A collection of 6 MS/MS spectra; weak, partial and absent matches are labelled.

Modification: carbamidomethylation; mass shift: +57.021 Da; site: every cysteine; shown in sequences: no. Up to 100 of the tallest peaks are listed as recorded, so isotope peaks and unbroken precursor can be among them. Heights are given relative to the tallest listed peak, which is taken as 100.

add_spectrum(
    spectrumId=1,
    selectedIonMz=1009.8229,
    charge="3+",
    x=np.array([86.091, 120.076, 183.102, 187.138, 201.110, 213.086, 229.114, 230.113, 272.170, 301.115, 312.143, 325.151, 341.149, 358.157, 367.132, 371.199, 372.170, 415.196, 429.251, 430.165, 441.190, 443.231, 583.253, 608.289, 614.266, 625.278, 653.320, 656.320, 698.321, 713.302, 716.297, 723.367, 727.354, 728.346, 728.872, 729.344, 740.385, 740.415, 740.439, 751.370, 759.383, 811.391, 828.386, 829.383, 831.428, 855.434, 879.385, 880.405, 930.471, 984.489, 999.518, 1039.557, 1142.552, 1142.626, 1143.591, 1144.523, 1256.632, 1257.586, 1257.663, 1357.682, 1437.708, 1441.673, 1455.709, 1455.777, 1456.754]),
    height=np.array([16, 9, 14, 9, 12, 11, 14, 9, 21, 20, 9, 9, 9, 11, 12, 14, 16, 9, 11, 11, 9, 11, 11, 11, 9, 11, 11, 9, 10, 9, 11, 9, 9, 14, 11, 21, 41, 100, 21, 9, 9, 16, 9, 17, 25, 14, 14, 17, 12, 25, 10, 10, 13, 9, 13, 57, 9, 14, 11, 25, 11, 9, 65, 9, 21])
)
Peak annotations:
y2+ +PR 272.170
y8+ 740.415
y9+ +D 855.434
y10+ +E 984.489
y11+ +C 1144.523
y12+ +L 1257.586
y14+ +PT 1455.709
y14++ 728.346
b2+ +VE 229.114
b3+ +E 358.157
b7+ 828.386
y8-NH3+ 723.367
y14-H2O+ 1437.708
First choice: VEEVNWASWEQTLPTLCEDPSGAGVPR
Match confidence: good
Alternatives: none in contention

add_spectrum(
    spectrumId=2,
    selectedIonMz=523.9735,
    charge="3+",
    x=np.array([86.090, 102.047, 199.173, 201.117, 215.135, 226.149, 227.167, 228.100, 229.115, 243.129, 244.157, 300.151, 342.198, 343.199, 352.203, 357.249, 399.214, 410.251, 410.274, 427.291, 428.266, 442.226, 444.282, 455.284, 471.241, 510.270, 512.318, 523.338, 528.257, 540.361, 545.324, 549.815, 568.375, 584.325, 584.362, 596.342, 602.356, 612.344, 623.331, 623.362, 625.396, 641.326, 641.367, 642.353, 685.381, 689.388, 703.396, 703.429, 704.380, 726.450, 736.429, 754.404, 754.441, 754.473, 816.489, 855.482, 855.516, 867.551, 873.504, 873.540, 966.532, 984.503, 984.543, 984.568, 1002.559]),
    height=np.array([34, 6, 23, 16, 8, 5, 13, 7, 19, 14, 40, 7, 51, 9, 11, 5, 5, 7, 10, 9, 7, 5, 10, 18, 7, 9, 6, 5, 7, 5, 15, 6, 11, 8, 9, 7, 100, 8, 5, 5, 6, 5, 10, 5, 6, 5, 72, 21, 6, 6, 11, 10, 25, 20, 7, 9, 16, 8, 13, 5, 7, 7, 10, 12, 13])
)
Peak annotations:
y3+ +LPK 357.249
y4+ +S 444.282
y5+ +T 545.324
y6+ +G 602.356
y7+ +T 703.396
y7++ 352.203
y8+ +L 816.489
y9+ +G 873.504
y10+ +E 1002.559
b3+ +LLD 342.198
b4+ +L 455.284
b5+ +L 568.375
b7+ +EG 754.441
y7-H2O+ 685.381
y9-H2O+ 855.482
y10-H2O+ 984.543
y11-NH3++ 549.815
b7-H2O+ 736.429
a4+ 427.291
b3+ M+1 343.199
First choice: LLDLLEGLTGTSLPK
Match confidence: firm
Alternatives: none in contention

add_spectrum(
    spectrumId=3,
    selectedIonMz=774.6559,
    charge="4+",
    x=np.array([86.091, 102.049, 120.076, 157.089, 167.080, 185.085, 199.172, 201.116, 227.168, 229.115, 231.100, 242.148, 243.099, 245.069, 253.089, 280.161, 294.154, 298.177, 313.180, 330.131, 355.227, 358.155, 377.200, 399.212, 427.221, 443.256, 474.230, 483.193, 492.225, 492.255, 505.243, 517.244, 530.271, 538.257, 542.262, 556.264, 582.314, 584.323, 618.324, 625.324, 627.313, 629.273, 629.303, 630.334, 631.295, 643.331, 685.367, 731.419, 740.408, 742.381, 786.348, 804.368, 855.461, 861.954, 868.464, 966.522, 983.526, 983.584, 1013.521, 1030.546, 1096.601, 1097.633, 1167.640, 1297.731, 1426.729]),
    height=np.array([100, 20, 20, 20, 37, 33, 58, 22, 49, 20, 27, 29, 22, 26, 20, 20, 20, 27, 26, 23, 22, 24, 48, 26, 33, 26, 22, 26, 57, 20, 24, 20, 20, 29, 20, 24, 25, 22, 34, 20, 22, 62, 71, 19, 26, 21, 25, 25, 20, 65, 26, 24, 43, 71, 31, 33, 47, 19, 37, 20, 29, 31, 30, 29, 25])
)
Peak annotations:
y3+ +TEK 377.200
y4+ +D 492.225
y6+ +IH 742.381
y7+ +I 855.461
y8+ +Q 983.526
y8++ 492.255
y9+ +L 1096.601
y10+ +A 1167.640
y15++ 861.954
b5+ 584.323
int. PSI 298.177
int. EEA 330.131
int. PSIE 427.221
int. PSIEE 556.264
First choice: ILLDEFGNQIETPSIEEALQIIHDTEK
Match confidence: good
Alternatives: none in contention

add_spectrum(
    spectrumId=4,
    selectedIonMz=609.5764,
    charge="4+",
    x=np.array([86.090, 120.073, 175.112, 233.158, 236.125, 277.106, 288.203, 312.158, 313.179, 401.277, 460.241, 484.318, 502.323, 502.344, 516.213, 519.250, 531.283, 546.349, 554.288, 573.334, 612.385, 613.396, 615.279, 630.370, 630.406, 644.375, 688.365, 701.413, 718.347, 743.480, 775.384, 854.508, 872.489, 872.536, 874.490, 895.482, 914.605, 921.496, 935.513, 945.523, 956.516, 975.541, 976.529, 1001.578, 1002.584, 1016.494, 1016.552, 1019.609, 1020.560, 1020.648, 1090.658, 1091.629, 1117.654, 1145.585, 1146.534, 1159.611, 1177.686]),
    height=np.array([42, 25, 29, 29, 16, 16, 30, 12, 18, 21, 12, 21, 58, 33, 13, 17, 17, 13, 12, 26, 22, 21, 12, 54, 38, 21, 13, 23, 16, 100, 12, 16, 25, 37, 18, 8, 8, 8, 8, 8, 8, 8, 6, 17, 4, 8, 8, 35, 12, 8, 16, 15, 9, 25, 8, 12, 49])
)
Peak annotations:
y2+ +LR 288.203
y4+ +TI 502.344
y5+ +Q 630.406
y6+ +L 743.480
y7+ +E 872.536
y8+ +F 1019.609
b5+ 573.334
b6+ +A 644.375
b7+ +G 701.413
b10+ +EDA 1016.494
y4-H2O+ 484.318
y5-H2O+ 612.385
y7-H2O+ 854.508
y8-H2O+ 1001.578
y8-H2O+ M+1 1002.584
First choice: LFAQLAGEDAEISAFELQTILR
Match confidence: good
Alternatives: none in contention

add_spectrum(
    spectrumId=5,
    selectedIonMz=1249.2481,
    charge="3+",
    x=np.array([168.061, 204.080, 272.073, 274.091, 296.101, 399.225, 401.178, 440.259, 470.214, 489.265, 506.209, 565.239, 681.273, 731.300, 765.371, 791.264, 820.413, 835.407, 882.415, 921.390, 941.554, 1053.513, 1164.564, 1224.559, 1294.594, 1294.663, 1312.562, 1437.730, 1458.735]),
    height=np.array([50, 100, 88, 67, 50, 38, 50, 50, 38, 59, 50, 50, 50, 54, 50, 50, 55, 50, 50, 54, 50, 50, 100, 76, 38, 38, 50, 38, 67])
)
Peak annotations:
y4+ 489.265
y6+ +FE 765.371
y10+ 1294.594
b4+ 399.225
b7+ +ICY 835.407
b10+ +PEY 1224.559
First choice: SPLTICYPEYAGSNTYEEAAAYIQCQFEDLNK
Match confidence: tentative
Alternatives: none in contention

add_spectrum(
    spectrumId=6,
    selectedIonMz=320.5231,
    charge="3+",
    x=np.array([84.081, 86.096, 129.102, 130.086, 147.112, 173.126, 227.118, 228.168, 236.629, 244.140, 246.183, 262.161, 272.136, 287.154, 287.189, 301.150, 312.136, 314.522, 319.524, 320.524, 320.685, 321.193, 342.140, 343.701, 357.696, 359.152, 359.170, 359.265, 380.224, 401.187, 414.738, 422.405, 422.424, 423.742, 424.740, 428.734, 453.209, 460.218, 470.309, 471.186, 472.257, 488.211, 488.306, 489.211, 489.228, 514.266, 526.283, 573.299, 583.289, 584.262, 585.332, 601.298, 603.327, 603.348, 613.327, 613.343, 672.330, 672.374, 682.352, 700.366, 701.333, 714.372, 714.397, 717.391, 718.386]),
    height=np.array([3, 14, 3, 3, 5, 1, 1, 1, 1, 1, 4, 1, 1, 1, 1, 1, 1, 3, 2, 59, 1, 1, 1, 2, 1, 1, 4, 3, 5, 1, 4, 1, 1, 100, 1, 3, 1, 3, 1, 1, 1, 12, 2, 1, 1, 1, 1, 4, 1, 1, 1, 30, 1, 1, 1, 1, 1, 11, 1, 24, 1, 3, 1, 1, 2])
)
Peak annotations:
y1+ +K 147.112
y2+ +V 246.183
y3+ +L 359.265
y4+ +E 488.306
y5+ +D 603.327
y6++ +R 380.224
y7++ +S 423.742
b4+ 472.257
b4++ 236.629
b5+ +E 601.298
b5++ 301.150
b6+ +L 714.372
b6++ 357.696
y1-H2O+ 129.102
y1-NH3+ 130.086
y5-H2O+ 585.332
y7-H2O++ 414.738
b5-H2O+ 583.289
b5-NH3+ 584.262
a2+ 173.126
a5+ 573.299
parent-H2O+++ 314.522
parent+++ 320.524
int. SR 244.140
int. RD 272.136
int. SRD 359.170
int. SRDE 488.211
int. RDEL 514.266
immonium K-NH3 84.081
immonium L/I 86.096
int. SRDE M+1 489.211
First choice: LSRDELVK
Match confidence: firm
Alternatives: none in contention

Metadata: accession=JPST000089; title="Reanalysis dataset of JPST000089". Sample source (organism): Homo sapiens. Cleavage enzyme: trypsin. Instrument: TripleTOF 5600.